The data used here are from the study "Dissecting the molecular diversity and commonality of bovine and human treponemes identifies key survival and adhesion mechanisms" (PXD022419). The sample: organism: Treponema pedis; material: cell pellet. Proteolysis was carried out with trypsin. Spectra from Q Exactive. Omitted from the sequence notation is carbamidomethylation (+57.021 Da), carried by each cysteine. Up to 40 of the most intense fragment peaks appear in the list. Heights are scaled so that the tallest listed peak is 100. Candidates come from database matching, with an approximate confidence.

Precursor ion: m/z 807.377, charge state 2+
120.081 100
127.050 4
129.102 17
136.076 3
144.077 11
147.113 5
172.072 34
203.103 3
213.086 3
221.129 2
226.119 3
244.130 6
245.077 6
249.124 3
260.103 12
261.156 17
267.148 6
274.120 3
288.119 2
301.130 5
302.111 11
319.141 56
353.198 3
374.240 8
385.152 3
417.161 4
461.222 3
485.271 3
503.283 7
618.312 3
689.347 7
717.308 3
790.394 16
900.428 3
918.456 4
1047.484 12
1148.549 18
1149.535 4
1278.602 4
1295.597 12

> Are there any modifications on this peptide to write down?
No, nothing to report.

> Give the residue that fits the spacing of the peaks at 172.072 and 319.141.
Delta = 147.069; match: phenylalanine (F) (residue mass 147.068).

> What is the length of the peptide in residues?
The peptide is 14 residues long.

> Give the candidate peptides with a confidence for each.
NGFFTEQTADELNK
Estimated confidence: confident

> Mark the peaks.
{"imm F": 120.081, "y1-H2O": 129.102, "a2": 144.077, "y1": 147.113, "b2": 172.072, "internal-FT-CO": 221.129, "y2-NH3": 244.130, "internal-DE": 245.077, "internal-FT": 249.124, "y2": 261.156, "internal-TAD": 288.119, "b3-H2O": 301.130, "b3-NH3": 302.111, "b3": 319.141, "y3": 374.240, "internal-TADE": 417.161, "y4-H2O": 485.271, "y4": 503.283, "y5": 618.312, "y6": 689.347, "y7": 790.394, "y8": 918.456, "y10": 1148.549}

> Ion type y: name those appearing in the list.
y1, y2, y3, y4, y5, y6, y7, y8 and y10.

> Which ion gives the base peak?
m/z 120.081 is labelled imm F, which refers to the immonium ion of phenylalanine.